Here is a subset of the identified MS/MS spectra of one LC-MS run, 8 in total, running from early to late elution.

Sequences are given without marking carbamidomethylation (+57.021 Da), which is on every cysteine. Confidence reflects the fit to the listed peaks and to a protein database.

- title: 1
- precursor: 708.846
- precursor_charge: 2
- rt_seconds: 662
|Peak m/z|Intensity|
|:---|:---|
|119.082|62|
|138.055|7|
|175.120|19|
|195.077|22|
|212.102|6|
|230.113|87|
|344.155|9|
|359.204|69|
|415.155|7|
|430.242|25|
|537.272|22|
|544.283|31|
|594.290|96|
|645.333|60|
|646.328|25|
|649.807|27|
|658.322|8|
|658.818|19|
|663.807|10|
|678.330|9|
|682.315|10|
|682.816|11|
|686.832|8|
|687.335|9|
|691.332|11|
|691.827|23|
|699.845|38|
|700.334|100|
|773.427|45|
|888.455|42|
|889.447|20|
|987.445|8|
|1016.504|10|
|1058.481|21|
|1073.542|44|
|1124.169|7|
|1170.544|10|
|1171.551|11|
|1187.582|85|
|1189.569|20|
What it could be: {"TQNGQDKTNAPSR": "confident"}
Formula: C55H93N21O23; Neutral mass: 1415.677 Da
What each peak is:
175.12	y1 +R
359.20	y3 +PS
430.24	y4 +A
544.28	y5 +N
645.33	y6 +T
773.43	y7 +K
888.46	y8 +D
1016.50	y9 +Q
1073.54	y10 +G
537.27	y10^2
1187.58	y11 +N
594.29	y11^2
658.32	y12^2 +Q
230.11	b2 +TQ
344.16	b3 +N
987.45	b9
1058.48	b10 +A
1170.54	y11-NH3
649.81	y12-NH3^2
212.10	b2-H2O
699.85	precursor-H2O^2
700.33	precursor-NH3^2
415.16	NGQD internal
1171.55	y11-NH3 iso1

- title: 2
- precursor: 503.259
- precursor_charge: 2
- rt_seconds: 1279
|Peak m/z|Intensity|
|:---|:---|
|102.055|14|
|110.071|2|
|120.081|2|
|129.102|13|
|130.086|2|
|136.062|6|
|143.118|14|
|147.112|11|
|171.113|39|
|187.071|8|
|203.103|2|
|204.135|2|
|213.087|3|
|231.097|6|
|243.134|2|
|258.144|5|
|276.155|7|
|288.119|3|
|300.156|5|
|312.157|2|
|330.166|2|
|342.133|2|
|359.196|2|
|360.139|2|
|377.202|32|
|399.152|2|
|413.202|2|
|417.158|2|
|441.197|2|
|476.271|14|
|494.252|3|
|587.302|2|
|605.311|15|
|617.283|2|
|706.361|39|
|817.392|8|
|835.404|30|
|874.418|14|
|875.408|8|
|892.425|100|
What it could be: {"LGETEVTEK": "confident"}
Formula: C42H72N10O18; Neutral mass: 1004.503 Da
What each peak is:
147.11	y1 +K
276.16	y2 +E
377.20	y3 +T
476.27	y4 +V
605.31	y5 +E
706.36	y6 +T
835.40	y7 +E
892.43	y8 +G
171.11	b2 +LG
300.16	b3 +E
129.10	y1-H2O
130.09	y1-NH3
258.14	y2-H2O
359.20	y3-H2O
587.30	y5-H2O
817.39	y7-H2O
874.42	y8-H2O
143.12	a2
494.25	precursor-H2O^2
187.07	GE internal
203.10	ET-CO internal
213.09	ET-H2O internal
231.10	ET internal
288.12	GET internal
312.16	TEV-H2O internal
330.17	TEV internal
360.14	ETE internal
417.16	GETE internal
102.06	imm. E

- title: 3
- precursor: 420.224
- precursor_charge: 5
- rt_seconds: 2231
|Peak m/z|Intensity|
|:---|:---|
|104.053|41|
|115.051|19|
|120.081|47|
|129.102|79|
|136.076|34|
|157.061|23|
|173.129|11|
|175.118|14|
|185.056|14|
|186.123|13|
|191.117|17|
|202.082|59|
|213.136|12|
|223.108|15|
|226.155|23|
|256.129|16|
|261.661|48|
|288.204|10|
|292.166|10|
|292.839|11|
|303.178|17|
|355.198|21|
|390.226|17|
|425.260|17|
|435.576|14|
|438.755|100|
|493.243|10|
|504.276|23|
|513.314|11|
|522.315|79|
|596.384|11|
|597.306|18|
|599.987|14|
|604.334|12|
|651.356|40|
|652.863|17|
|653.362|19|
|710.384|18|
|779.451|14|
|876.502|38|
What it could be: {"SNVSYKNPSLMPKEPHIR": "confident"}
Formula: C92H149N27O27S; Neutral mass: 2096.084 Da
What each peak is:
175.12	y1 +R
288.20	y2 +I
425.26	y3 +H
213.14	y3^2
522.32	y4 +P
261.66	y4^2
651.36	y5 +E
779.45	y6 +K
390.23	y6^2
876.50	y7 +P
438.76	y7^2
292.84	y7^3
504.28	y8^2 +M
604.33	y10^2 +SL
652.86	y11^2 +P
435.58	y11^3
202.08	b2 +SN
185.06	b2-NH3
226.16	PK internal
292.17	YK internal
355.20	PKE internal
493.24	SYKN internal
104.05	imm. M
136.08	imm. Y
653.36	y11^2 iso1

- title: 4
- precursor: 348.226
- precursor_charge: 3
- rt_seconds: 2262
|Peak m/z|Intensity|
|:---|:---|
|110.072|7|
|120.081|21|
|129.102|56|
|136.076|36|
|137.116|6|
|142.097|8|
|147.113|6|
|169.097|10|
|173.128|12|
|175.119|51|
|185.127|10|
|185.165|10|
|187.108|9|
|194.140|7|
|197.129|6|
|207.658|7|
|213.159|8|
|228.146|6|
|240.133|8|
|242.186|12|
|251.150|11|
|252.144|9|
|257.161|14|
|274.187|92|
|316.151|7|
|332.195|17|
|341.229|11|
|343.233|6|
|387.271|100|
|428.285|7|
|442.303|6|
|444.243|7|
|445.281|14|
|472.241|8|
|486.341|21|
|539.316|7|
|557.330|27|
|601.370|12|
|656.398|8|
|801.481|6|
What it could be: {"LKTVDVIVR": "confident"}
Formula: C47H87N13O13; Neutral mass: 1041.656 Da
What each peak is:
175.12	y1 +R
274.19	y2 +V
387.27	y3 +I
194.14	y3^2
486.34	y4 +V
601.37	y5 +D
801.48	y7 +TV
242.19	b2 +LK
343.23	b3 +T
442.30	b4 +V
557.33	b5 +D
656.40	b6 +V
257.16	y2-NH3
539.32	b5-H2O
185.17	VI-CO internal
213.16	VI internal
316.15	TVD internal
444.24	KTVD internal

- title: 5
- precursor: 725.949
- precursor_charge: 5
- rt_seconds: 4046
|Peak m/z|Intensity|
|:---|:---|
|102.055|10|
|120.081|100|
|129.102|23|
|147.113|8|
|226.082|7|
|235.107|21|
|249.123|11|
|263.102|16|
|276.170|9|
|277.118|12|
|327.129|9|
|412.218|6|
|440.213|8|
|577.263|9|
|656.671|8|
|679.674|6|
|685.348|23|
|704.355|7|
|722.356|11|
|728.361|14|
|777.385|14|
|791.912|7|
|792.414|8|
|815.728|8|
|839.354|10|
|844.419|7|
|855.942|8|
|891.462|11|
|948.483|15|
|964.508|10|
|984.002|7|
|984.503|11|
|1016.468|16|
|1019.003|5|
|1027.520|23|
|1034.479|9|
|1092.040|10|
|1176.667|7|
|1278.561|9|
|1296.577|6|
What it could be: {"ENTIKFEGDFDFESANAQFNREELDKEFKK": "fairly confident"}
Formula: C161H237N41O55; Neutral mass: 3624.709 Da
What each peak is:
147.11	y1 +K
791.91	y12^2
855.94	y13^2 +Q
891.46	y14^2 +A
948.48	y15^2 +N
984.00	y16^2 +A
1027.52	y17^2 +S
685.35	y17^3
1092.04	y18^2 +E
728.36	y18^3
777.39	y19^3 +F
815.73	y20^3 +D
1034.48	b9
1296.58	b11 +FD
129.10	y1-H2O
1019.00	y17-NH3^2
226.08	b2-H2O
327.13	b3-H2O
440.21	b4-H2O
844.42	b7-H2O
1016.47	b9-H2O
1278.56	b11-H2O
102.06	a1
235.11	DF-CO internal
249.12	FE-CO internal
263.10	DF internal
276.17	KF internal
277.12	FE internal
120.08	imm. F
792.41	y12^2 iso1
984.50	y16^2 iso1

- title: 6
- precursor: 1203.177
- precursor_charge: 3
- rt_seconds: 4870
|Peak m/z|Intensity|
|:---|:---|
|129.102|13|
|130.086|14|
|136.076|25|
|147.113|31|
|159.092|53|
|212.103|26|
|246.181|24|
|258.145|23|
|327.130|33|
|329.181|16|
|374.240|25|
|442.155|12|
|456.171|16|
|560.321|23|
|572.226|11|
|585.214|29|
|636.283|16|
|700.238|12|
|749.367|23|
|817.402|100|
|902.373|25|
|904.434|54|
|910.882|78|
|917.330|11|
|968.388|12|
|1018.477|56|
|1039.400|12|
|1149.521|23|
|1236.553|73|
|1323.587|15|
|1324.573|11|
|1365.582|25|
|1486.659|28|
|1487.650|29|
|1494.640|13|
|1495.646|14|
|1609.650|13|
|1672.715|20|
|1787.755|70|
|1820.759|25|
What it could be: {"SGIACFLKEDDSYWDPNDEESMNSPCWQVK": "confident"}
Formula: C155H223N39O55S3; Neutral mass: 3606.509 Da
What each peak is:
147.11	y1 +K
246.18	y2 +V
374.24	y3 +Q
560.32	y4 +W
817.40	y6 +PC
904.43	y7 +S
1018.48	y8 +N
1149.52	y9 +M
1365.58	y11 +ES
1494.64	y12 +E
1609.65	y13 +D
1820.76	y15 +PN
910.88	y15^2
968.39	y16^2 +D
258.15	b3 +SGI
329.18	b4 +A
636.28	b6 +CF
749.37	b7 +L
1236.55	b11
1323.59	b12 +S
1486.66	b13 +Y
1672.72	b14 +W
1787.76	b15 +D
129.10	y1-H2O
130.09	y1-NH3
902.37	y15-NH3^2
212.10	PN internal
327.13	DPN internal
442.16	DPND internal
456.17	PNDE internal
572.23	PCWQ internal
585.21	PNDEE internal
136.08	imm. Y
159.09	imm. W
1487.65	b13 iso1
1495.65	y12 iso1

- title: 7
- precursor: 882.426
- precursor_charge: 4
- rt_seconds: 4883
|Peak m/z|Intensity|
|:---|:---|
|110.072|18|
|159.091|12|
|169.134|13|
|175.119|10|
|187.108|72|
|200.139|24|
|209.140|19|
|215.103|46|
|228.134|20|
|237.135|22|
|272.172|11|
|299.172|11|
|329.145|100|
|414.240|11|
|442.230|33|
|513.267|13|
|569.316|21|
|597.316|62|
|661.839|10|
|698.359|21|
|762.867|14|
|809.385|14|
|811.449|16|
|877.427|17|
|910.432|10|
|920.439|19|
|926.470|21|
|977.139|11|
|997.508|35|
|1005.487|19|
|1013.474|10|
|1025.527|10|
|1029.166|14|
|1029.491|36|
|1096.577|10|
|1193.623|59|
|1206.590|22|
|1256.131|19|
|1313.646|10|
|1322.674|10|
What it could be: {"DVNLASCAADGSVKLWSLDSDEPVADIEGHTVR": "confident"}
Formula: C149H236N42O55S; Neutral mass: 3525.675 Da
What each peak is:
175.12	y1 +R
569.32	y5
698.36	y6 +E
811.45	y7 +I
926.47	y8 +D
997.51	y9 +A
1096.58	y10 +V
1193.62	y11 +P
597.32	y11^2
1322.67	y12 +E
661.84	y12^2
762.87	y14^2 +SD
920.44	y17^2 +SLD
1013.47	y18^2 +W
1029.17	y29^3
215.10	b2 +DV
329.15	b3 +N
442.23	b4 +L
513.27	b5 +A
187.11	a2
200.14	NL-CO internal
228.13	NL internal
299.17	NLA internal
110.07	imm. H
159.09	imm. W

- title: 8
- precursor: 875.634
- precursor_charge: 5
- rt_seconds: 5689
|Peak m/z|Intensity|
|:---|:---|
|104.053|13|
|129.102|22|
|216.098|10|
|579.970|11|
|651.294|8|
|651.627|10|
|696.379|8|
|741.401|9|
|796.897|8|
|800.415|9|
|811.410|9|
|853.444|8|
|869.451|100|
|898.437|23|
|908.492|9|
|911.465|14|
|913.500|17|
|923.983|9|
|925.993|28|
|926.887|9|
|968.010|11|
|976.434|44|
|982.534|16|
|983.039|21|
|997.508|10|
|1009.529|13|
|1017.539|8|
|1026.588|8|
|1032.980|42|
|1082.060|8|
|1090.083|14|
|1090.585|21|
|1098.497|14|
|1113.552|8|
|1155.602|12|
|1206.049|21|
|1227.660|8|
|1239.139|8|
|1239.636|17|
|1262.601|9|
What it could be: {"VKEFCENLSADCRENVIMSQILPCIKELVSDANQHVK": "fairly confident"}
Formula: C185H305N53O61S4; Neutral mass: 4373.134 Da
What each peak is:
696.38	y6
811.41	y7 +D
898.44	y8 +S
997.51	y9 +V
1239.64	y11 +EL
869.45	y15^2
579.97	y15^3
925.99	y16^2 +L
982.53	y17^2 +I
1090.08	y19^2 +SQ
1155.60	y20^2 +M
976.43	b16^2
651.29	b16^3
1032.98	b17^2 +I
1098.50	b18^2 +M
1206.05	b20^2 +SQ
129.10	y1-H2O
216.10	SQ internal
741.40	PCIKEL internal
104.05	imm. M
651.63	b16^3 iso1
983.04	y17^2 iso1
1090.59	y19^2 iso1
Apparently also in the isolation window: KLELSDNIISGGLEVLAEKCPNLTYLNLSGNK (4+), giving b7 800.42, b8 913.50, y9 1009.53, b9 1026.59, b12 1227.66

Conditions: Sample from Homo sapiens. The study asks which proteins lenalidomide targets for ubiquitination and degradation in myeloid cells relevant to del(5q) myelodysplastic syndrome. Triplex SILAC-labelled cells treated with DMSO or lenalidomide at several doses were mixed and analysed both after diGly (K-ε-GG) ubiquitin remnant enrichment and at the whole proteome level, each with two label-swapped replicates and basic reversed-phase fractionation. Sample conditions: extract: whole proteome; method: triplex SILAC (light/medium/heavy), basic reversed-phase fractionation, Q Exactive; silac mix: light lenalidomide 1 uM, medium lenalidomide 10 uM, heavy DMSO; fraction: 04. The enzyme used for digestion was trypsin. The fragments were produced by HCD.